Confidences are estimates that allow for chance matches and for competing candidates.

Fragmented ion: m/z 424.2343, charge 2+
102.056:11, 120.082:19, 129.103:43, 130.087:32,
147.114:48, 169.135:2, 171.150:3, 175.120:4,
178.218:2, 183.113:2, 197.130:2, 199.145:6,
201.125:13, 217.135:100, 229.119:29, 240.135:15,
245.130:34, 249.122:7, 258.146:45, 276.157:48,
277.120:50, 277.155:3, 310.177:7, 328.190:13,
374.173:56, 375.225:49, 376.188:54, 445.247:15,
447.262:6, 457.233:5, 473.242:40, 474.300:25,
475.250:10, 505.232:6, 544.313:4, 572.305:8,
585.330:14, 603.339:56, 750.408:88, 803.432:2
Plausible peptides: {"PFEVVEK": 0.99}
Modifications: none
Calculated monoisotopic mass: 846.4487 Da
Precursor mass error: +6.3 ppm
Bond coverage: 6 of 6
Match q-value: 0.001
Neutral mass: 846.454 Da
Peak identities:
102.056:11 = immonium E, 120.082:19 = immonium F, 129.103:43 = y1-H2O, 130.087:32 = y1-NH3,
147.114:48 = y1, 169.135:2 = ?, 171.150:3 = int. VV-CO, 175.120:4 = ?,
178.218:2 = ?, 183.113:2 = ?, 197.130:2 = ?, 199.145:6 = int. VV,
201.125:13 = int. EV-CO, 217.135:100 = a2, 229.119:29 = int. EV, 240.135:15 = ?,
245.130:34 = b2, 249.122:7 = int. FE-CO, 258.146:45 = y2-H2O, 276.157:48 = y2,
277.120:50 = int. FE, 277.155:3 = y2 isotope, 310.177:7 = int. EVV-H2O, 328.190:13 = int. EVV,
374.173:56 = b3, 375.225:49 = y3, 376.188:54 = int. FEV, 445.247:15 = a4,
447.262:6 = ?, 457.233:5 = int. EVVE, 473.242:40 = b4, 474.300:25 = y4,
475.250:10 = ?, 505.232:6 = ?, 544.313:4 = a5, 572.305:8 = b5,
585.330:14 = y5-H2O, 603.339:56 = y5, 750.408:88 = y6, 803.432:2 = ?

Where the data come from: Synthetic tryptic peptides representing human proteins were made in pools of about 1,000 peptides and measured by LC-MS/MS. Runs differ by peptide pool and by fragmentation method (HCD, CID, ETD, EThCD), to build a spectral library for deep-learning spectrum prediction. Experimental condition: run type: standard; material: synthetic tryptic peptide pool. The mass spectrometer used was Orbitrap Fusion ETD, with HCD as the fragmentation method. Source: synthetic peptides.